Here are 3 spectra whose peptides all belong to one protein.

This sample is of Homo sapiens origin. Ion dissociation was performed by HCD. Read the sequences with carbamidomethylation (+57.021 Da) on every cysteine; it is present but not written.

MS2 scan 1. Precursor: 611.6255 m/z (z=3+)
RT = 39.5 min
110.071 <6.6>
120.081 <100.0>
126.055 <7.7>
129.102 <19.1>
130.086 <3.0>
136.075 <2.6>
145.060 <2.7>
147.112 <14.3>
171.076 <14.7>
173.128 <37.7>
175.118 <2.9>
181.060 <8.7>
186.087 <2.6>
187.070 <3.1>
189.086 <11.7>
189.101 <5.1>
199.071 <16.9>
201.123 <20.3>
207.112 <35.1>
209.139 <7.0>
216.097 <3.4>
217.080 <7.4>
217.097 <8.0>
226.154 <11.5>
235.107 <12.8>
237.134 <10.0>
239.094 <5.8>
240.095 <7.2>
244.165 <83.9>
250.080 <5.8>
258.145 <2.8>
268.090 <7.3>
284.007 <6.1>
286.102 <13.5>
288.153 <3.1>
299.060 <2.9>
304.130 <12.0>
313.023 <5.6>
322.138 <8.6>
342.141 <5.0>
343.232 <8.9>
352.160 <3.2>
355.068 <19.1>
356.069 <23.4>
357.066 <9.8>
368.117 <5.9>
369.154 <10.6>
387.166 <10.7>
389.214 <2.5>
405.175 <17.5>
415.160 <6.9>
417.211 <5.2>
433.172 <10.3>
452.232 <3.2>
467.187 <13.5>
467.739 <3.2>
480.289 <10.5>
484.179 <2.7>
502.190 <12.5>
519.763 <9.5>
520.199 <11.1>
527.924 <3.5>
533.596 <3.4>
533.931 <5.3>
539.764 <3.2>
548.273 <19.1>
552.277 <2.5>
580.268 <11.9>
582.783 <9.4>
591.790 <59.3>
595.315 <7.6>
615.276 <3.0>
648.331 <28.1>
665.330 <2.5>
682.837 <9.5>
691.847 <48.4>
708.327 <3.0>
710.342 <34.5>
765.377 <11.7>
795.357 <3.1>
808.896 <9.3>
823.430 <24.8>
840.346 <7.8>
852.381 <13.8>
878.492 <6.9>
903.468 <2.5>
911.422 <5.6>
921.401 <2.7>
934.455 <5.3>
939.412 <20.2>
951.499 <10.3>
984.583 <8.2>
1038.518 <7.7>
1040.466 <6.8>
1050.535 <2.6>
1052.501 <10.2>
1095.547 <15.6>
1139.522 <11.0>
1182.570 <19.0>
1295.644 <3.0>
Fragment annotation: 147.112 -> y1; 244.165 -> y2; 343.232 -> y3; 480.289 -> y4; 595.315 -> y5; 710.342 -> y6; 823.430 -> y7; 951.499 -> y8; 1038.518 -> y9; 519.763 -> y9^2; 1095.547 -> y10; 548.273 -> y10^2; 1182.570 -> y11; 591.790 -> y11^2; 1295.644 -> y12; 648.331 -> y12^2; 691.847 -> y13^2; 765.377 -> y14^2; 808.896 -> y15^2; 217.080 -> b2; 795.357 -> b8; 129.102 -> y1-H2O; 130.086 -> y1-NH3; 226.154 -> y2-H2O; 934.455 -> y8-NH3; 467.739 -> y8-NH3^2; 539.764 -> y10-NH3^2; 582.783 -> y11-H2O^2; 682.837 -> y13-H2O^2; 199.071 -> b2-H2O; 286.102 -> b3-H2O; 433.172 -> b4-H2O; 520.199 -> b5-H2O; 189.086 -> a2; 145.060 -> int SG; 173.128 -> int SL-CO; 201.123 -> int SL; 207.112 -> int SF-CO; 209.139 -> int HV-CO; 216.097 -> int SQ; 217.097 -> int SF-H2O; 235.107 -> int SF; 237.134 -> int HV; 258.145 -> int LSG; 288.153 -> int SLS; 304.130 -> int SSF-H2O; 322.138 -> int SSF; 352.160 -> int DHV; 368.117 -> int DDH; 467.187 -> int DDHV; 110.071 -> Imm-H; 120.081 -> Imm-F
Best candidate: ESSFSLSGSQIDDHVPK
Reliability: 99%

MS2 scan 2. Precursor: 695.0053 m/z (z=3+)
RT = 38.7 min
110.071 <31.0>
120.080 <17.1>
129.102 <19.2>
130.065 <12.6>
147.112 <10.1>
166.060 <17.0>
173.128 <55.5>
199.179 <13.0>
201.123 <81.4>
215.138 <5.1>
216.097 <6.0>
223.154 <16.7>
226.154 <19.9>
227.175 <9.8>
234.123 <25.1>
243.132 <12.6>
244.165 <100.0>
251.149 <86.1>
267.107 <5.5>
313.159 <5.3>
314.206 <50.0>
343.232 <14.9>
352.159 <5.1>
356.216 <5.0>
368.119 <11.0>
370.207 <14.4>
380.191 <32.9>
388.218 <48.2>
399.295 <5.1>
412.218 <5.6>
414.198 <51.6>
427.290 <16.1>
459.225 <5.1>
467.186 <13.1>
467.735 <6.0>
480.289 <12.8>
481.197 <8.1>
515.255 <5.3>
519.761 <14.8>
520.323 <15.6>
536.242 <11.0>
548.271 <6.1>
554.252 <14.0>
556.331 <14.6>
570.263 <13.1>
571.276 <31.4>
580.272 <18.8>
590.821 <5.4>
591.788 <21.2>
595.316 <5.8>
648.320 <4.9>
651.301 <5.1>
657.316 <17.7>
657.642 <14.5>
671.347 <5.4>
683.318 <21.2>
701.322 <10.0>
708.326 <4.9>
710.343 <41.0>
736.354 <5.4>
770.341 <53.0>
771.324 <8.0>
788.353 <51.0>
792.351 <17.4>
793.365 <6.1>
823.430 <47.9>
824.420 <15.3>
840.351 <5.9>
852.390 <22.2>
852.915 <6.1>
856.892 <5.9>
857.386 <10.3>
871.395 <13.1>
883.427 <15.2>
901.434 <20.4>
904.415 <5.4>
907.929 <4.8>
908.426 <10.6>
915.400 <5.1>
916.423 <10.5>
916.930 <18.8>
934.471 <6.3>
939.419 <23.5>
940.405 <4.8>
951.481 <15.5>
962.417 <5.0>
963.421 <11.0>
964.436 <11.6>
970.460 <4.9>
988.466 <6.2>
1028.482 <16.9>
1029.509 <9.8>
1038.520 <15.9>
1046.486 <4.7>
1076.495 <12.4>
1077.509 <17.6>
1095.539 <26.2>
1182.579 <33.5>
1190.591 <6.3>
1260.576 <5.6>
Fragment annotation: 147.112 -> y1; 244.165 -> y2; 343.232 -> y3; 480.289 -> y4; 595.316 -> y5; 710.343 -> y6; 823.430 -> y7; 412.218 -> y7^2; 951.481 -> y8; 1038.520 -> y9; 519.761 -> y9^2; 1095.539 -> y10; 548.271 -> y10^2; 1182.579 -> y11; 591.788 -> y11^2; 916.930 -> y17^2; 251.149 -> b2; 380.191 -> b3; 554.252 -> b5; 701.322 -> b6; 788.353 -> b7; 901.434 -> b8; 988.466 -> b9; 1260.576 -> b12; 129.102 -> y1-H2O; 226.154 -> y2-H2O; 467.735 -> y8-NH3^2; 907.929 -> y17-H2O^2; 908.426 -> y17-NH3^2; 536.242 -> b5-H2O; 683.318 -> b6-H2O; 770.341 -> b7-H2O; 883.427 -> b8-H2O; 970.460 -> b9-H2O; 223.154 -> a2; 173.128 -> int SL-CO; 201.123 -> int SL; 216.097 -> int SQ; 267.107 -> int HE; 352.159 -> int DHV; 368.119 -> int DDH; 467.186 -> int DDHV; 110.071 -> Imm-H; 120.080 -> Imm-F
Best candidate: LHESSFSLSGSQIDDHVPK
Reliability: 99%

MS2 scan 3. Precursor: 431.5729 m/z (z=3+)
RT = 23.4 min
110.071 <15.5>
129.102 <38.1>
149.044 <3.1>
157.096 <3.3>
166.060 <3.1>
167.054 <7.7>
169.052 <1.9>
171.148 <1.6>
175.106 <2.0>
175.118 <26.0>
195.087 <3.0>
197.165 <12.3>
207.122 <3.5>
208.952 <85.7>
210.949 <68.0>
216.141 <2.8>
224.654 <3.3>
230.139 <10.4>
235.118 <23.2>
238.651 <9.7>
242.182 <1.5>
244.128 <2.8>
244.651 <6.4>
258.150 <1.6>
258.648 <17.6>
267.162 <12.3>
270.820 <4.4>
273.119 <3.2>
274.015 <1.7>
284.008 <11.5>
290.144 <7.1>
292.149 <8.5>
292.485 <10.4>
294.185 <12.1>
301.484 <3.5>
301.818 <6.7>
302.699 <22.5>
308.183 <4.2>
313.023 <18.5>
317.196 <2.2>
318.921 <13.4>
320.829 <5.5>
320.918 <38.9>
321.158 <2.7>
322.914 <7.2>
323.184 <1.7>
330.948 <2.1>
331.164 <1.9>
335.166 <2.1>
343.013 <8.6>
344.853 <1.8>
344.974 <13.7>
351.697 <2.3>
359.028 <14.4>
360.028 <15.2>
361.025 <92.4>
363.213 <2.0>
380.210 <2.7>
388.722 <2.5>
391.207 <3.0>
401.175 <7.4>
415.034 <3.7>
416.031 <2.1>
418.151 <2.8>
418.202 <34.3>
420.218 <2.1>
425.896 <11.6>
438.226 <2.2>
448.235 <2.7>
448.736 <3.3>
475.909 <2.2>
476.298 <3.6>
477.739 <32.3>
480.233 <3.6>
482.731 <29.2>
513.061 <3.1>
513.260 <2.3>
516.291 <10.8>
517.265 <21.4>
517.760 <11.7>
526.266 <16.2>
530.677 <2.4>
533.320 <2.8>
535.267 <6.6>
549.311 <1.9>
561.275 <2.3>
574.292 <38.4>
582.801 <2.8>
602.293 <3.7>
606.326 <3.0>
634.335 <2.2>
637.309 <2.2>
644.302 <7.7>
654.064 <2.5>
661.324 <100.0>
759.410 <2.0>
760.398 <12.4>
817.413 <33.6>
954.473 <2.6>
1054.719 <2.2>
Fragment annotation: 175.118 -> y1; 290.144 -> y2; 418.202 -> y3; 517.265 -> y4; 574.292 -> y5; 661.324 -> y6; 331.164 -> y6^2; 760.398 -> y7; 817.413 -> y8; 954.473 -> y9; 477.739 -> y9^2; 526.266 -> y10^2; 582.801 -> y11^2; 242.182 -> b2; 476.298 -> b4; 238.651 -> b4^2; 533.320 -> b5; 267.162 -> b5^2; 388.722 -> b8^2; 273.119 -> y2-NH3; 401.175 -> y3-NH3; 644.302 -> y6-NH3; 230.139 -> b4-NH3^2; 516.291 -> b5-NH3; 258.648 -> b5-NH3^2; 308.183 -> b6-NH3^2; 351.697 -> b7-NH3^2; 759.410 -> b8-NH3; 380.210 -> b8-NH3^2; 425.896 -> precursor-NH3^3; 129.102 -> int GV-CO; 157.096 -> int GV; 195.087 -> int HG; 207.122 -> int PH-CO; 235.118 -> int PH; 244.128 -> int GVS; 391.207 -> int PHGV; 110.071 -> Imm-H
Best candidate: KIPHGVSGVQDR
Reliability: 99%

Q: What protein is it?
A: Dihydropyrimidinase-related protein 5 (DPYSL5, Q9BPU6).

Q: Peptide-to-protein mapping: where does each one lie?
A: KIPHGVSGVQDR (343-354), LHESSFSLSGSQIDDHVPK (528-546), ESSFSLSGSQIDDHVPK (530-546).

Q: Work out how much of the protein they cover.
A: They account for 31 of the protein's 564 residues (5%).